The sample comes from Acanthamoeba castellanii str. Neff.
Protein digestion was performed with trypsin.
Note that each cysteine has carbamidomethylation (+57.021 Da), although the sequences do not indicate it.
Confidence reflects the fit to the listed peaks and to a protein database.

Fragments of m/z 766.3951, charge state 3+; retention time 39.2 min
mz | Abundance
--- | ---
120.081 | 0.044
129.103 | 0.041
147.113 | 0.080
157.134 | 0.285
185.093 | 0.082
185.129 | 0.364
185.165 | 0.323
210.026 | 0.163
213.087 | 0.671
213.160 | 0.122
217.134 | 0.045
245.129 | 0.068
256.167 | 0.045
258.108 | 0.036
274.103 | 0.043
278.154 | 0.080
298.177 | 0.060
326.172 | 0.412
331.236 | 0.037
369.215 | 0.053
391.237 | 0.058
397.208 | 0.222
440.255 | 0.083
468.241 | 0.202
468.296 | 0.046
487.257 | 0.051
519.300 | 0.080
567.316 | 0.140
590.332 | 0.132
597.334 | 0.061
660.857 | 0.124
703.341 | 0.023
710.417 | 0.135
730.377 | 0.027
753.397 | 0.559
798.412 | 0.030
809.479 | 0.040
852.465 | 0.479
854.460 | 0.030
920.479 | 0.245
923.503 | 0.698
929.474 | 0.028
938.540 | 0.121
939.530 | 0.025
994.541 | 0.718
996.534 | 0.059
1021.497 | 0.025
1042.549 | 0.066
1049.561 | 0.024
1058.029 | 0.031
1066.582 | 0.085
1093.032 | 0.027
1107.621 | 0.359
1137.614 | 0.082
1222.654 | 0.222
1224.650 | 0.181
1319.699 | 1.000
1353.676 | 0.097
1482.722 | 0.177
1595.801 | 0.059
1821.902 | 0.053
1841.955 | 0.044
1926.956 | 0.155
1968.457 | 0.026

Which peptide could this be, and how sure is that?
LAADSPFLEESAQEVLEHLAK
Match confidence: very strong, 99%

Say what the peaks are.
imm. F at 120.081, y(1)-18 at 129.103, y(1) at 147.113, a(2) at 157.134, b(2) at 185.129, b(3) at 256.167, int AAD at 258.108, int ADS at 274.103, y(3) at 331.236, y(4) at 468.296, y(5) at 597.334, y(6) at 710.417, y(14)^2+ at 798.412, y(7) at 809.479, y(16)^2+ at 920.479, y(8) at 938.540, y(18)^2+ at 1021.497, y(9)-17 at 1049.561, y(9) at 1066.582, y(10) at 1137.614, y(11) at 1224.650, y(12) at 1353.676, y(13) at 1482.722, y(14) at 1595.801, y(16)-18 at 1821.902, y(17) at 1926.956

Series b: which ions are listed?
b2 and b3.

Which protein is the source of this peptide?
CBS domain containing protein (ACA1_195240, L8H5D8), residues 61 to 81.